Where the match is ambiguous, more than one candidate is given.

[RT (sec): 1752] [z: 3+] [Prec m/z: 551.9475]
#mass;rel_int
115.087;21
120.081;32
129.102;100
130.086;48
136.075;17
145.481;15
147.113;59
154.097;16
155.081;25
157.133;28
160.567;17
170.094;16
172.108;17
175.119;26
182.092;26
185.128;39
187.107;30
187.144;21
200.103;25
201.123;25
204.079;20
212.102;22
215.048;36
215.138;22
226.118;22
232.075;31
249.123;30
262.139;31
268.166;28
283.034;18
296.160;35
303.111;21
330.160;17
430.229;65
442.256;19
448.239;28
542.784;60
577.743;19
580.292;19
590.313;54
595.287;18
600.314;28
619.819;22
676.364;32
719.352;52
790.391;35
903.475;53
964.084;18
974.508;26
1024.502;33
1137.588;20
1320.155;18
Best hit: AC[Carbamidomethyl]ALTIAEEHKPGEK (firm, 99%)
PTMs: carbamidomethylation on C2 | Calculated mass: 1652.8192 Da | Precursor error: +0.9 ppm | Bond coverage: 7 of 14
What each peak is: 129.102 = y1-H2O, 130.086 = y1-NH3, 147.113 = y1, 204.079 = a2, 232.075 = b2, 303.111 = b3, 430.229 = y4, 619.819 = y11(2+), 676.364 = y12(2+), 1024.502 = y9, 1137.588 = y10
Likely co-fragmented peptide: QALAEAASVDK/2 at m/z 551.79, with 200.103 = b2, 262.139 = y2, 448.239 = y4, 590.313 = y6, 719.352 = y7, 790.391 = y8, 903.475 = y9, 974.508 = y10

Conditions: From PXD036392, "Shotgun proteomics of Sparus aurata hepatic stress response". The biological material was derived from Sparus aurata. Conditions of this sample: material: liver; trial: net handling; time: 45 days. Protease used: trypsin. The spectra were recorded on Q Exactive.